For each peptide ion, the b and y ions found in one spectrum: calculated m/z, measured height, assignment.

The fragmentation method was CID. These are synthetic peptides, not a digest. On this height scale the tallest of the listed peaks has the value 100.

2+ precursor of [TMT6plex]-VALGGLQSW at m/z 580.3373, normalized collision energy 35
205.10[33] (y1)
292.13[63] (y2)
329.24[12] (b1)
400.28[25] (b2)
420.19[25] (y3)
513.36[25] (b3)
533.27[17] (y4)
570.38[46] (b4)
627.40[12] (b5)
647.31[12] (y6)
740.49[33] (b6)
760.40[12] (y7)
831.44[8] (y8)
868.55[100] (b7)
955.58[63] (b8)

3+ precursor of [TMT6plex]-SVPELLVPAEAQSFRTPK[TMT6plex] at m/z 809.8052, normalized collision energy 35
287.69[1] (y3 2+)
317.20[29] (b1)
376.28[6] (y1)
416.27[46] (b2)
439.28[3] (y5 2+)
473.33[16] (y2)
482.79[3] (y6 2+)
546.82[1] (y7 2+)
574.38[6] (y3)
582.34[47] (y8 2+)
642.37[21] (b4)
646.86[1] (y9 2+)
682.38[1] (y10 2+)
730.91[100] (y11 2+)
755.45[20] (b5)
780.44[24] (y12 2+)
836.98[16] (y13 2+)
868.53[29] (b6)
877.55[4] (y5)
893.52[27] (y14 2+)
927.52[9] (b15 2+)
958.05[6] (y15 2+)
964.58[6] (y6)
967.60[44] (b7)
978.04[3] (b16 2+)
1006.57[87] (y16 2+)
1026.57[3] (b17 2+)
1056.11[7] (y17 2+)
1092.64[4] (y7)
1135.69[44] (b9)
1163.67[6] (y8)
1264.73[7] (b10)
1292.72[3] (y9)
1363.75[3] (y10)
1460.81[59] (y11)
1559.87[6] (y12)
1672.96[1] (y13)

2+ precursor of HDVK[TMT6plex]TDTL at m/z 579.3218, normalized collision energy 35
233.15[2] (y2)
253.09[24] (b2)
352.16[6] (b3)
355.21[17] (b4 2+)
403.74[1] (y5 2+)
405.74[9] (b5 2+)
449.22[7] (y4)
463.25[100] (b6 2+)
510.79[7] (y7 2+)
513.77[49] (b7 2+)
709.42[5] (b4)
806.48[19] (y5)
905.55[35] (y6)
925.49[2] (b6)
1020.58[17] (y7)

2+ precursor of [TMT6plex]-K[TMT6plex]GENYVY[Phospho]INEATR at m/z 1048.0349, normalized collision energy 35
347.20[15] (y3)
473.71[30] (y7 2+)
476.25[10] (y4)
523.24[3] (y8 2+)
575.34[11] (b6 2+)
587.43[86] (b1)
590.29[28] (y5)
604.77[4] (y9 2+)
644.45[22] (b2)
661.79[6] (y10 2+)
696.85[19] (b7 2+)
703.37[33] (y6)
753.39[13] (b8 2+)
754.82[2] (y12 2+)
773.49[100] (b3)
810.42[21] (b9 2+)
874.94[25] (b10 2+)
887.54[73] (b4)
910.46[26] (b11 2+)
946.40[56] (y7)
960.98[46] (b12 2+)
1050.60[22] (b5)
1149.67[84] (b6)
1208.53[43] (y9)
1322.58[67] (y10)
1392.70[28] (b7)
1451.62[5] (y11)
1505.78[26] (b8)
1508.64[87] (y12)
1619.82[12] (b9)
1748.87[21] (b10)
1819.90[13] (b11)
1920.95[8] (b12)

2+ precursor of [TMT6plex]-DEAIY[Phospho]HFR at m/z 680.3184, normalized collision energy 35
322.19[11] (y2)
345.20[100] (b1)
443.70[1] (y6 2+)
459.25[14] (y3)
474.24[55] (b2)
519.73[31] (b6 2+)
545.28[33] (b3)
593.26[20] (b7 2+)
658.36[59] (b4)
702.28[27] (y4)
815.36[26] (y5)
886.40[73] (y6)
901.39[30] (b5)
1015.44[31] (y7)
1038.45[24] (b6)
1185.52[36] (b7)

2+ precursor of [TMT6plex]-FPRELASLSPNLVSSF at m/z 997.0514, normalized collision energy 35
377.24[7] (b1)
439.22[1] (y4)
552.30[1] (y5)
572.34[3] (b8 2+)
615.86[7] (b9 2+)
630.39[3] (b3)
664.38[5] (b10 2+)
666.35[3] (y6)
721.40[45] (b11 2+)
759.44[18] (b4)
760.41[8] (y14 2+)
763.40[38] (y7)
777.95[100] (b12 2+)
808.94[19] (y15 2+)
827.48[71] (b13 2+)
850.43[17] (y8)
871.00[23] (b14 2+)
872.52[10] (b5)
914.51[88] (b15 2+)
943.56[12] (b6)
963.51[4] (y9)
1030.59[4] (b7)
1050.55[3] (y10)
1121.58[2] (y11)
1143.67[37] (b8)
1230.70[37] (b9)
1234.67[4] (y12)
1327.76[2] (b10)
1441.80[5] (b11)
1554.88[6] (b12)
1616.86[15] (y15)
1653.95[4] (b13)

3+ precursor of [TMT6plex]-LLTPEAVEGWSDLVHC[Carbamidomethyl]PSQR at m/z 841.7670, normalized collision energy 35
244.13[1] (y4 2+)
303.18[1] (y2)
324.15[1] (y5 2+)
343.25[13] (b1)
390.21[3] (y3)
392.68[21] (y6 2+)
442.21[5] (y7 2+)
456.34[19] (b2)
487.26[68] (y4)
498.76[19] (y8 2+)
556.27[10] (y9 2+)
557.39[40] (b3)
599.79[12] (y10 2+)
647.29[81] (y5)
654.44[8] (b4)
692.82[8] (y11 2+)
721.34[21] (y12 2+)
783.48[25] (b5)
784.35[100] (y6)
785.86[45] (y13 2+)
835.39[5] (y14 2+)
854.52[30] (b6)
883.42[34] (y7)
935.43[10] (y16 2+)
939.00[27] (b15 2+)
953.59[38] (b7)
983.96[21] (y17 2+)
996.50[17] (y8)
1019.02[61] (b16 2+)
1034.48[11] (y18 2+)
1067.55[4] (b17 2+)
1082.63[36] (b8)
1091.02[10] (y19 2+)
1111.06[5] (b18 2+)
1111.53[24] (y9)
1139.65[43] (b9)
1175.09[12] (b19 2+)
1198.56[24] (y10)
1325.73[11] (b10)
1384.64[5] (y11)
1412.76[2] (b11)
1441.66[7] (y12)
1527.79[16] (b12)
1570.71[4] (y13)
1640.87[6] (b13)
1739.94[13] (b14)
1740.81[13] (y15)

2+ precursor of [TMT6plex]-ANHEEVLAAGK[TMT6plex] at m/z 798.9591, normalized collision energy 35
301.21[16] (b1)
344.73[3] (y5 2+)
376.28[23] (y1)
405.70[8] (b5 2+)
415.25[21] (b2)
433.30[57] (y2)
455.24[13] (b6 2+)
504.33[65] (y3)
547.30[14] (b8 2+)
552.31[29] (b3)
575.37[96] (y4)
582.81[15] (b9 2+)
591.84[16] (y9 2+)
611.32[7] (b10 2+)
648.86[15] (y10 2+)
681.35[75] (b4)
688.46[100] (y5)
787.52[83] (y6)
810.39[78] (b5)
909.46[69] (b6)
916.57[84] (y7)
1022.55[91] (b7)
1045.61[62] (y8)
1093.58[58] (b8)
1164.62[40] (b9)
1182.67[36] (y9)
1221.64[22] (b10)
1296.71[25] (y10)

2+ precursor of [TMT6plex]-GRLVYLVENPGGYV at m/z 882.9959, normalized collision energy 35
281.15[1] (y2)
395.19[2] (y4)
443.29[2] (b2)
492.25[47] (y5)
515.83[7] (b7 2+)
556.38[3] (b3)
580.36[24] (b8 2+)
606.29[10] (y6)
637.38[59] (b9 2+)
655.45[12] (b4)
685.90[12] (b10 2+)
714.41[32] (b11 2+)
735.33[3] (y7)
742.92[100] (b12 2+)
818.51[17] (b5)
824.46[92] (b13 2+)
834.40[5] (y8)
931.59[23] (b6)
947.48[2] (y9)
1030.66[34] (b7)
1110.55[4] (y10)
1159.70[46] (b8)
1273.75[83] (b9)
1427.82[2] (b11)
1484.84[7] (b12)

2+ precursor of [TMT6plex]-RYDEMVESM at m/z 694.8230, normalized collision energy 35
237.09[4] (y2)
366.13[1] (y3)
386.27[2] (b1)
397.21[11] (b4 2+)
462.73[15] (b5 2+)
465.20[1] (y4)
512.26[26] (b6 2+)
576.78[100] (b7 2+)
596.24[1] (y5)
620.30[44] (b8 2+)
664.36[33] (b3)
725.28[2] (y6)
793.40[6] (b4)
924.44[9] (b5)
1023.51[17] (b6)
1152.56[15] (b7)
1239.59[2] (b8)